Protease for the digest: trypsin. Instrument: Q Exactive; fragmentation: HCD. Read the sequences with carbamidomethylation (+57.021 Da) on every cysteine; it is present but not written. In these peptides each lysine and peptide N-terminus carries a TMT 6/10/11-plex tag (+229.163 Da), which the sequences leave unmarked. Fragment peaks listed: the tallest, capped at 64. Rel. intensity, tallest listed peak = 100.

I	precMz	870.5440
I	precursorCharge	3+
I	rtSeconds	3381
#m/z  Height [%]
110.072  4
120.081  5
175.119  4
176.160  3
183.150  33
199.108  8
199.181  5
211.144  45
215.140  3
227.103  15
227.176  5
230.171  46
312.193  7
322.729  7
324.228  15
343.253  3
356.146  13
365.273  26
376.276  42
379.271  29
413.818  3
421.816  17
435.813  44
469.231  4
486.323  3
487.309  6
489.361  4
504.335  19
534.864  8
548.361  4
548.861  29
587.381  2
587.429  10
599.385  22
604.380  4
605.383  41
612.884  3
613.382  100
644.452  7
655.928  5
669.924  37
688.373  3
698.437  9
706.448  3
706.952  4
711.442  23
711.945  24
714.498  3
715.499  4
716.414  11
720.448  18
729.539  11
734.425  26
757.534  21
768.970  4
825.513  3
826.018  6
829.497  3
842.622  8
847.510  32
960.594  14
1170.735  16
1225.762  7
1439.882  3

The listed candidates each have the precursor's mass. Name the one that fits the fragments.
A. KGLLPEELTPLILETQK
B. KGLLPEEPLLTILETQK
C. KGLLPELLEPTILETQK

The answer is KGLLPEELTPLILETQK, option A. Matched b and y ion counts: 21 for A, 16 for B and 14 for C.

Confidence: almost certain
Explained peaks: int LP-CO (183.150) | int TP (199.108) | int LL-CO (199.181) | int LP (211.144) | int LT (215.140) | int PE (227.103) | int LL (227.176) | tag ion (230.171) | int LTP (312.193) | b2++ (322.729) | int LLP (324.228) | int PEE (356.146) | y1+ (376.276) | b3++ (379.271) | b4++ (435.813) | int LPEE (469.231) | y2-H2O+ (486.323) | y2-NH3+ (487.309) | y2+ (504.335) | b6++ (548.861) | b1+ (587.429) | b7-H2O++ (604.380) | y3+ (605.383) | b7++ (613.382) | b2+ (644.452) | b8++ (669.924) | b9-H2O++ (711.442) | b9-H2O++ 13C (711.945) | y4-H2O+ (716.414) | b9++ (720.448) | a3+ (729.539) | y4+ (734.425) | b3+ (757.534) | b10++ (768.970) | b11++ (825.513) | b11++ 13C (826.018) | y5-H2O+ (829.497) | y5+ (847.510) | y6+ (960.594) | y8+ (1170.735) | b7+ (1225.762) | b9+ (1439.882)